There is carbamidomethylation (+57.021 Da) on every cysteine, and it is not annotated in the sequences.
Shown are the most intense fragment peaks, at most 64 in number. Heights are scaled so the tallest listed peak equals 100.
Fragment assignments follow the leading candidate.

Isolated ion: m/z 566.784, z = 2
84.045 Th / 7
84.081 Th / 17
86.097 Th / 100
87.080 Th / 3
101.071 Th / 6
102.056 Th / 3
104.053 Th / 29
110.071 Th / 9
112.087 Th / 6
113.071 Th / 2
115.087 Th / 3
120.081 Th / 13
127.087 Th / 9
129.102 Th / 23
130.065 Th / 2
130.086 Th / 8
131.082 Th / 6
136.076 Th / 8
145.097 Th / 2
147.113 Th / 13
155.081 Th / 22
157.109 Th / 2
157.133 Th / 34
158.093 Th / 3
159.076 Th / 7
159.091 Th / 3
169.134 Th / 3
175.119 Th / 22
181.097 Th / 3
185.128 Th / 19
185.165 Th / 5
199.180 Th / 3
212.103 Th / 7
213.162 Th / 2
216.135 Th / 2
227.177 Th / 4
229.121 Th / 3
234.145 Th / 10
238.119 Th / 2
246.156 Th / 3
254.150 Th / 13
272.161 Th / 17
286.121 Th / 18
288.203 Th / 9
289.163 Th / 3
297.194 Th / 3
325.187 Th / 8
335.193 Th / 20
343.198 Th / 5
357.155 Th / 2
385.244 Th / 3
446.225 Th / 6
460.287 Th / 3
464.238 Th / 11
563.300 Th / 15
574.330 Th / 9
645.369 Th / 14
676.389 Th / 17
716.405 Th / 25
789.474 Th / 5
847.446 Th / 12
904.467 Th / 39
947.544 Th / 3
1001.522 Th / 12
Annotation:
  175.119 y1
  246.156 y2
  460.287 y4
  574.330 y5
  645.369 y6
  716.405 y7
  847.446 y8
  904.467 y9
  1001.522 y10
  286.121 b3
  157.109 y1-H2O
  158.093 y1-NH3
  127.087 internal PG-CO
  155.081 internal PG
  86.097 L/I immonium
  104.053 M immonium
  112.087 R-NH3 immonium
Proposed peptide: MPGMAANLTAR (secure)
Mods: none; Elemental formula: C46H81N15O14S2; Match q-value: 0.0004; Neutral mass: 1131.553 Da; Order taken from the database: L8-T9

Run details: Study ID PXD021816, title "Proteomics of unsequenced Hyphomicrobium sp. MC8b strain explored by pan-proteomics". Origin (species): Hyphomicrobium sp. MC8b. Sample conditions: strain: MC8b; material: cells; medium: mineral minimal medium; time: exponential phase; genome: PRJEB40967. Digestion: trypsin. Mass spectrometer: Q Exactive HF.